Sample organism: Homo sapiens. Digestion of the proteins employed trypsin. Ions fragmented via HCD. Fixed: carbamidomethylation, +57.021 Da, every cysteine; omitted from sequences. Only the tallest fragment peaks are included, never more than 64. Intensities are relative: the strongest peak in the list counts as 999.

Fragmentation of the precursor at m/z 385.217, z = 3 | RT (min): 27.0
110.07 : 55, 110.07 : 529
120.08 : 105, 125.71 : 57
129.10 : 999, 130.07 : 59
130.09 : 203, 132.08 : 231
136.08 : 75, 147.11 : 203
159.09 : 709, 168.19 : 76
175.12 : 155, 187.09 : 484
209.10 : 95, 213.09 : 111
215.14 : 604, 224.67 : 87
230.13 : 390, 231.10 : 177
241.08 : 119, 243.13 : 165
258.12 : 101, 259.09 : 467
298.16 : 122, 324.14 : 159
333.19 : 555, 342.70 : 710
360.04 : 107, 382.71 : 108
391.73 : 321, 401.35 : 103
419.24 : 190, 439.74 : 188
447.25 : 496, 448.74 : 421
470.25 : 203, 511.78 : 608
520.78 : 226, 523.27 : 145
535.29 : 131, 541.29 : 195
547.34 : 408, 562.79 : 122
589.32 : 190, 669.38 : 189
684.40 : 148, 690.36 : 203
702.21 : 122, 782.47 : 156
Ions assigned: y1 at 147.11, y2 at 333.19, y3 at 470.25, y4 at 541.29, y5 at 669.38, y6 at 782.47, y8 2+ at 520.78, b2 at 243.13, b6 at 684.40, b6 2+ at 342.70, y1-H2O at 129.10, y1-NH3 at 130.09, y7-H2O 2+ at 447.25, y8-H2O 2+ at 511.78, a2 at 215.14, int. AH at 209.10, int. EE-CO at 231.10, int. EE-H2O at 241.08, int. EE at 259.09, int. HW at 324.14, imm H at 110.07, imm W at 159.09
Match: IEELKAHWK
Reliability: almost certain
Modified residues: none
Theoretical neutral mass: 1152.6291 Da
Residues whose order the peaks leave open: none